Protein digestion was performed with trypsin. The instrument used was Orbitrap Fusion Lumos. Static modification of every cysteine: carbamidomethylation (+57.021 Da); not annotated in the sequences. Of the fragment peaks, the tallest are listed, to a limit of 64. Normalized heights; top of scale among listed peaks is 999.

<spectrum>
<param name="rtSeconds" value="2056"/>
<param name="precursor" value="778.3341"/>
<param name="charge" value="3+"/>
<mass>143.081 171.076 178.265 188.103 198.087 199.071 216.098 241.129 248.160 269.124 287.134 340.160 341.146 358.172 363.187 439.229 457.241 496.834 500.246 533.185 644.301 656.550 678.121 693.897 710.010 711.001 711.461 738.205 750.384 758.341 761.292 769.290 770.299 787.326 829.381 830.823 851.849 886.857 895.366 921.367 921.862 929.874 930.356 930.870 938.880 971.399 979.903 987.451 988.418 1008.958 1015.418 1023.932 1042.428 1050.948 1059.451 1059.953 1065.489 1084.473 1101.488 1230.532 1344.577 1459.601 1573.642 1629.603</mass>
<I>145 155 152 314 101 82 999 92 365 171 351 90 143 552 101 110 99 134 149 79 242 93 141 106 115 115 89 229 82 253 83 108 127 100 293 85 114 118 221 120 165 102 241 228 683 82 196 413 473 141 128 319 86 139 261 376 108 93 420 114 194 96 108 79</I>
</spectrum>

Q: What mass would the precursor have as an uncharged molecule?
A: With 1.00728 as the proton mass, (m/z − 1.00728) × 3 = 2331.980 Da.

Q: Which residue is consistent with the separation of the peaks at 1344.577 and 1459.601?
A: They sit 115.024 apart, and that matches aspartate (D) (residue mass 115.027).

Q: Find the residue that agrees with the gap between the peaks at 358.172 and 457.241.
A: The match is valine (V): gap 99.069, residue mass 99.068.

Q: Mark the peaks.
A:
  143.081 int. AA
  188.103 a2
  198.087 b2-H2O
  199.071 b2-NH3
  216.098 b2
  248.160 y2
  269.124 b3-H2O
  287.134 b3
  340.160 b4-H2O
  341.146 b4-NH3
  358.172 b4
  363.187 y3
  439.229 b5-H2O
  457.241 b5
  500.246 y4
  644.301 y6
  758.341 y7
  787.326 y15(2+)
  829.381 y8
  851.849 y16(2+)
  886.857 y17-NH3(2+)
  895.366 y17(2+)
  929.874 y18-H2O(2+)
  938.880 y18(2+)
  971.399 b10-H2O
  979.903 y19-NH3(2+)
  987.451 y10
  988.418 y19(2+)
  1015.418 y20-NH3(2+)
  1023.932 y20(2+)
  1050.948 y21-NH3(2+)
  1059.451 y21(2+)
  1059.953 y21(2+) isotope
  1084.473 y11-NH3
  1101.488 y11
  1230.532 y12
  1344.577 y13
  1459.601 y14
  1573.642 y15

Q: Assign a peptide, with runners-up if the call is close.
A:
- NTAAVSSENDNENGTANGSHDTK [0.99]

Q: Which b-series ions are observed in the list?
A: b2, b3, b4 and b5.